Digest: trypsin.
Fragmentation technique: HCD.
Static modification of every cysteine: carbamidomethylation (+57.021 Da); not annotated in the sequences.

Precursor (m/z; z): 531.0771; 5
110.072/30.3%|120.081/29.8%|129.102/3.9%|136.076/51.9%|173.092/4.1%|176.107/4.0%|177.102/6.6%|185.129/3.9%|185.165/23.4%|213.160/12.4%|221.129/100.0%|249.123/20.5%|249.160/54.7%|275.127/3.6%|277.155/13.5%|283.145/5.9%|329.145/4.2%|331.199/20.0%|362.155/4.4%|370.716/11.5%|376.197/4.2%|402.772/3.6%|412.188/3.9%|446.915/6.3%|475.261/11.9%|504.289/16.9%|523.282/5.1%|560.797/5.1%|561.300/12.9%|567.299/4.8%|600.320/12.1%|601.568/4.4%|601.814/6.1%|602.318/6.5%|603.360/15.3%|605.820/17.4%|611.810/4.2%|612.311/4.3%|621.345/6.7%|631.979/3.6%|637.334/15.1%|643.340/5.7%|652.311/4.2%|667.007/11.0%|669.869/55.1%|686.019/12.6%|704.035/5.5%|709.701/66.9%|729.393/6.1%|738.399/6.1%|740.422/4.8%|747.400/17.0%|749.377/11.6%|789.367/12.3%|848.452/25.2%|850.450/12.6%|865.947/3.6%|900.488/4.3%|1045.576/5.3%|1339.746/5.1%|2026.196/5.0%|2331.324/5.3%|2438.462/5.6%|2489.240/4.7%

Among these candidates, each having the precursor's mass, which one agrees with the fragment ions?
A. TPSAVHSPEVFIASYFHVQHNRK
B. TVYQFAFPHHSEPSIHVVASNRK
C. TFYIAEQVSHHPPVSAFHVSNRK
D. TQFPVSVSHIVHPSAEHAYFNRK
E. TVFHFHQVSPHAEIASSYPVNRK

TFYIAEQVSHHPPVSAFHVSNRK, option C. How many b and y ions does each candidate match? 0 for A, 2 for B, 17 for C, 1 for D and 0 for E.

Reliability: secure
Explained peaks:
- 504.289: y4
- 603.360: y5 +V
- 740.422: y6 +H
- 370.716: y6++
- 523.282: y9++ +SAF
- 621.345: y11++ +PV
- 669.869: y12++ +P
- 446.915: y12+++
- 738.399: y13++ +H
- 850.450: y15++ +SH
- 567.299: y15+++
- 600.320: y16+++ +V
- 686.019: y18+++ +EQ
- 709.701: y19+++ +A
- 747.400: y20+++ +I
- 249.123: b2 +TF
- 412.188: b3 +Y
- 129.102: y1-H2O
- 729.393: y13-H2O++
- 221.129: a2
- 185.129: internal IA
- 249.160: internal YI-CO
- 275.127: internal HH
- 277.155: internal YI
- 329.145: internal AEQ
- 362.155: internal SHH
- 110.072: immonium H
- 120.081: immonium F
- 136.076: immonium Y